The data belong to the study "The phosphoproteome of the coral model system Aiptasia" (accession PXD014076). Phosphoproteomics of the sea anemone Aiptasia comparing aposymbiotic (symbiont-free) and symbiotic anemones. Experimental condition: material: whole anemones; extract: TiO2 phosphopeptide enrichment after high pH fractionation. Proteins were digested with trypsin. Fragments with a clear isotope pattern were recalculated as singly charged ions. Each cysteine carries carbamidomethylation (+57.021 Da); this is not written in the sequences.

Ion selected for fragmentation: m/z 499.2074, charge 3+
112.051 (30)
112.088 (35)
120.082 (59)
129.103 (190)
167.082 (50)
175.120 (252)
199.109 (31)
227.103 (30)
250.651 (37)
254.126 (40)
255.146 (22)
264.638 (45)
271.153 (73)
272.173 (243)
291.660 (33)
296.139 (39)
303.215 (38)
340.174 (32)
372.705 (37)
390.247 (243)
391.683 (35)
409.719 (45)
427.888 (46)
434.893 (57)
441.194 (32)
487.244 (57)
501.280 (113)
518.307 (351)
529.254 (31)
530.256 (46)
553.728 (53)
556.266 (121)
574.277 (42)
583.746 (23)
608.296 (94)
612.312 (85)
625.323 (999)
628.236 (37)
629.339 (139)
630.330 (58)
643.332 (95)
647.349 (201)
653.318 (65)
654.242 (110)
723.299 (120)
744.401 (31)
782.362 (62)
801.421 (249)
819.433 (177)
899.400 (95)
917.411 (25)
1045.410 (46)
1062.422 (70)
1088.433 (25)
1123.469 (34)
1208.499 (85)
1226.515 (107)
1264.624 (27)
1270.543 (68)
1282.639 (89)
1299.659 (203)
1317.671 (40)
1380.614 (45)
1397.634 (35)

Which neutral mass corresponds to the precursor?
1494.600 Da. Working: subtract the proton mass 1.00728 from the m/z, then multiply by 3.

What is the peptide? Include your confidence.
#1 NRS[+79.9663]FS[+79.9663]PEQSKR	99%

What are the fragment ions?
y1 at 175.120; y2 at 303.215; y3 at 390.247; y4 at 518.307; y5 at 647.349; y6 at 744.401; y6++ at 372.705; b2 at 271.153; y4-NH3 at 501.280; y4-H2O++ at 250.651; y5-H2O at 629.339; b2-NH3 at 254.126; b3-H3PO4 at 340.174; b4-H3PO4 at 487.244; b5-H3PO4 at 654.242; Imm-R-NH3 at 112.088; Imm-F at 120.082

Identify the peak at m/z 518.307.
The peak at m/z 518.307 is y4: the last 4 residues (QSKR), charge 1+.

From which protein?
CWF21 domain-containing protein (A0A913WSW5), residues 425 to 435.